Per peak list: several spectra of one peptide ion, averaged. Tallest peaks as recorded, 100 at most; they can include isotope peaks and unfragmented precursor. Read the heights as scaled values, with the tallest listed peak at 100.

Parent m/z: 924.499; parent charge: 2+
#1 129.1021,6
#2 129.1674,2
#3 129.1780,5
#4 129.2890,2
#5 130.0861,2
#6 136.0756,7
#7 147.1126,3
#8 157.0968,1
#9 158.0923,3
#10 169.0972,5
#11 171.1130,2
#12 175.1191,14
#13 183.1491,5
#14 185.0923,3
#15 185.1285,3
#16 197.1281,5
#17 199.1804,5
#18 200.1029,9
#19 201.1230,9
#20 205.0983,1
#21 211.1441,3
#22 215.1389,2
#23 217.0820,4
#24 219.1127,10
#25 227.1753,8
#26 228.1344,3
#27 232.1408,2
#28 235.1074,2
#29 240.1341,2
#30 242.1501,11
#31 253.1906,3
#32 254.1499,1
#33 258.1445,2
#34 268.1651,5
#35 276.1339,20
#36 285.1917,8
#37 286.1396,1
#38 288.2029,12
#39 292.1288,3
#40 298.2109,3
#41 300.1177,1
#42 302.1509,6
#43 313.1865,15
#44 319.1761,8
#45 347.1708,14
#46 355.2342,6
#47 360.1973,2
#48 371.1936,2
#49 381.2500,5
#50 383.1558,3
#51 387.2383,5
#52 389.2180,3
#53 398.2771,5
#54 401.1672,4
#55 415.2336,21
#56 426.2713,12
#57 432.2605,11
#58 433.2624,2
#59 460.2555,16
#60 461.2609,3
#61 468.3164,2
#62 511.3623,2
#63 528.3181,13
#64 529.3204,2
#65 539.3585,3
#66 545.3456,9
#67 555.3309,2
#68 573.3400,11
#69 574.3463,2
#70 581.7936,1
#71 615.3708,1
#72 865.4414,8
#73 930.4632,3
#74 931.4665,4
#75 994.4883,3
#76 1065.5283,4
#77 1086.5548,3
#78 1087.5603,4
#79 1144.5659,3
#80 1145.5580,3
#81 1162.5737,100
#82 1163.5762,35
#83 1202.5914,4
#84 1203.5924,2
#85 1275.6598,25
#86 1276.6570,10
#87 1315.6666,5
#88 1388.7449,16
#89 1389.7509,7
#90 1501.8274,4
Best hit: FAGALLLPAETFAEEIR (secure, 99%)
PTMs: none | Calculated monoisotopic mass: 1846.9829 Da | Cleavages seen: 11 of 16
Peaks accounted for: y1 at 175.1191, y2 at 288.2029, y7 at 865.4414, y8 at 994.4883, y9 at 1065.5283, y10 at 1162.5737, y10²⁺ at 581.7936, y11 at 1275.6598, y12 at 1388.7449, y13 at 1501.8274, b2 at 219.1127, b3 at 276.1339, b4 at 347.1708, b5 at 460.2555, b6 at 573.3400, y1-NH3 at 158.0923, y10-H2O at 1144.5659, b6-H2O at 555.3309, a4 at 319.1761, a5 at 432.2605, a6 at 545.3456, internal PA at 169.0972, internal LP-CO at 183.1491, internal AL at 185.1285, internal LL-CO at 199.1804, internal AGA at 200.1029, internal LP at 211.1441, internal LL at 227.1753, internal GAL at 242.1501, internal ALL at 298.2109, internal AGAL at 313.1865, internal GALL at 355.2342, a5 M+1 at 433.2624, b5 M+1 at 461.2609, b6 M+1 at 574.3463, y10-H2O M+1 at 1145.5580, y10 M+1 at 1163.5762, y11 M+1 at 1276.6570, y12 M+1 at 1389.7509

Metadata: The analysed material came from Escherichia coli. The method of fragmentation was HCD.